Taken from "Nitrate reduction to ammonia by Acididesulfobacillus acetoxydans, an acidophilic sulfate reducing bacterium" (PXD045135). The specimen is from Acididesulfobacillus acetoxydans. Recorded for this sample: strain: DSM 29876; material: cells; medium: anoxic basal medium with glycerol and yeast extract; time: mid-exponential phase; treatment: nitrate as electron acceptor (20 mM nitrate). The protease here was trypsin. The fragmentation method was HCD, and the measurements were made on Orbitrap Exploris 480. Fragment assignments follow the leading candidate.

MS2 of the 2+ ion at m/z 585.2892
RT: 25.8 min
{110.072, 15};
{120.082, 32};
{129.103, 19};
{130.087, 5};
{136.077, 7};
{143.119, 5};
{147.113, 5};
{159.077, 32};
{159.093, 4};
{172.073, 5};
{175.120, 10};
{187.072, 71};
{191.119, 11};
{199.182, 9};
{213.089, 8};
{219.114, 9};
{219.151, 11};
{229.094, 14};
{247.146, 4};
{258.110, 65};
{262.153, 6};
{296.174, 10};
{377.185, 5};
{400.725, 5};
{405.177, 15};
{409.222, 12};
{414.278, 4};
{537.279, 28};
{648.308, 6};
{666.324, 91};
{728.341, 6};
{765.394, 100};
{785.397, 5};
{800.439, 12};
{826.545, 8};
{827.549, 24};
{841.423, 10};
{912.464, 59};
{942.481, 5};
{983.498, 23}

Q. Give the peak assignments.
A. 175.120: y(1) +R, 262.153: y(2) +S, 409.222: y(3) +F, 537.279: y(4) +Q, 666.324: y(5) +E, 765.394: y(6) +V, 912.464: y(7) +F, 983.498: y(8) +A, 187.072: b(2) +DA, 258.110: b(3) +A, 405.177: b(4) +F, 648.308: y(5)-H2O, 159.077: a(2), 377.185: a(4), 191.119: AF-CO internal, 219.114: AF internal, 219.151: FV-CO internal, 247.146: FV internal, 120.082: F immonium

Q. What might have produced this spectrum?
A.
1. DAAFVEQFSR (near certain)

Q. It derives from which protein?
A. Uncharacterized protein (DEACI_2468, A0A8S0W8F2), residues 132 to 141.

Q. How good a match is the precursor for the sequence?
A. Computed m/z 585.2829, giving +10.7 ppm error.